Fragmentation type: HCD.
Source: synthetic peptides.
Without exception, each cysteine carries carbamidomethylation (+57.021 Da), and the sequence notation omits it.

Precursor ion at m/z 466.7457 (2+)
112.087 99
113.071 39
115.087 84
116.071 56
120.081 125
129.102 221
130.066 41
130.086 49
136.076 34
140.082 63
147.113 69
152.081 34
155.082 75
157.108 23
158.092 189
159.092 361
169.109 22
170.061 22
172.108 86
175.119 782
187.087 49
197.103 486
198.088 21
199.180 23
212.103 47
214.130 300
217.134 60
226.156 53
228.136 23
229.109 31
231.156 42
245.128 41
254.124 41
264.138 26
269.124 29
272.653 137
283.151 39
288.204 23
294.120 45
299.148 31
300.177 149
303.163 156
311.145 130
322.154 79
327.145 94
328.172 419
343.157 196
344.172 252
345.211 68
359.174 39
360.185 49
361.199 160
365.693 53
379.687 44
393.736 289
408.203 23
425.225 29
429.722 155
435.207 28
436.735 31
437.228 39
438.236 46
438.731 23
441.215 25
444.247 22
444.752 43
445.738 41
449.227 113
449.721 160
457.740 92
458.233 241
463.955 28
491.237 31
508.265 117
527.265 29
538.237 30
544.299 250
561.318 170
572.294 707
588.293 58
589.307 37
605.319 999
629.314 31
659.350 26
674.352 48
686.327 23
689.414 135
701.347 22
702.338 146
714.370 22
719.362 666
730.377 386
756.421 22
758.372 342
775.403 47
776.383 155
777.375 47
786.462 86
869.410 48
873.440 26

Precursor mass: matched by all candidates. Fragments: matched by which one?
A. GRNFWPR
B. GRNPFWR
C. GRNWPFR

The answer is B, GRNPFWR. Matched b and y fragment ions: 10 for A, 14 for B and 10 for C.

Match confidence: almost certain
Peak assignments: 175.119 = y1 +R; 361.199 = y2 +W; 508.265 = y3 +F; 605.319 = y4 +P; 303.163 = y4 2+; 719.362 = y5 +N; 360.185 = y5 2+; 438.236 = y6 2+ +R; 214.130 = b2 +GR; 328.172 = b3 +N; 425.225 = b4 +P; 572.294 = b5 +F; 758.372 = b6 +W; 379.687 = b6 2+; 157.108 = y1-H2O; 158.092 = y1-NH3; 344.172 = y2-NH3; 491.237 = y3-NH3; 588.293 = y4-NH3; 702.338 = y5-NH3; 429.722 = y6-NH3 2+; 197.103 = b2-NH3; 311.145 = b3-NH3; 408.203 = b4-NH3; 300.177 = a3; 544.299 = a5; 730.377 = a6; 457.740 = parent-H2O 2+; 458.233 = parent-NH3 2+; 212.103 = int(NP); 217.134 = int(PF-CO); 245.128 = int(PF); 359.174 = int(NPF); 112.087 = imm. R-NH3; 120.081 = imm. F; 159.092 = imm. W